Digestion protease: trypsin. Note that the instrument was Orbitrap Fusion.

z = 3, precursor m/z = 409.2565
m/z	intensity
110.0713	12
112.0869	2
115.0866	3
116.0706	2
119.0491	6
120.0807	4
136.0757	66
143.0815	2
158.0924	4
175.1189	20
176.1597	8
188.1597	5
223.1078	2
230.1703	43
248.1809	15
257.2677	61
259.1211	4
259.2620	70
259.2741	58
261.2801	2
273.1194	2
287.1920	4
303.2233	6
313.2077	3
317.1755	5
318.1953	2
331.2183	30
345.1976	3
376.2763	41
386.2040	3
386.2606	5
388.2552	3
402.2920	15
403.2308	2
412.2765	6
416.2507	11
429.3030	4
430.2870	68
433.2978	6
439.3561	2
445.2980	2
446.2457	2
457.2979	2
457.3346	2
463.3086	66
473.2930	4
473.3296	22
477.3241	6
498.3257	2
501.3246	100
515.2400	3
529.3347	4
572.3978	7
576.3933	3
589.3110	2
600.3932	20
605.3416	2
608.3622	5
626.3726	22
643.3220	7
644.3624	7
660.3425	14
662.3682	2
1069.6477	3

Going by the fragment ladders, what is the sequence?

With a charge of 3+, the precursor at m/z 409.2565 amounts to 1224.748 Da as a neutral molecule.

With water plus a proton (19.018) as the starting point, the y ladder from the C-terminus reads:
y1 376.2763: +357.2585 = K(+229.16)
y2 463.3086: +87.0323 = S
y3 626.3726: +163.0640 = Y
From the final y ion to the whole peptide (MH+): 599.38 = residues left unassigned

b ladder, read from the N-terminal end, beginning with a proton (1.007):
b1 331.2183: +330.2110 = T with the terminal +229.16
b2 430.2870: +99.0687 = V
b3 501.3246: +71.0376 = A
b4 600.3932: +99.0686 = V
Interval from the last b ion to the full peptide (MH+ less H2O): 607.35 = residues left unassigned

The peptide that matches is [TMT6plex]-TVAVYSK[TMT6plex], with a calculated mass of 1224.748 Da.

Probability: 0.99
Peak labels: 136.0757 is imm(Y); 230.1703 is whole tag; 303.2233 is a1; 331.2183 is b1; 376.2763 is y1; 402.2920 is a2; 412.2765 is b2-H2O; 430.2870 is b2; 445.2980 is y2-H2O; 463.3086 is y2; 473.3296 is a3; 501.3246 is b3; 572.3978 is a4; 600.3932 is b4; 608.3622 is y3-H2O; 626.3726 is y3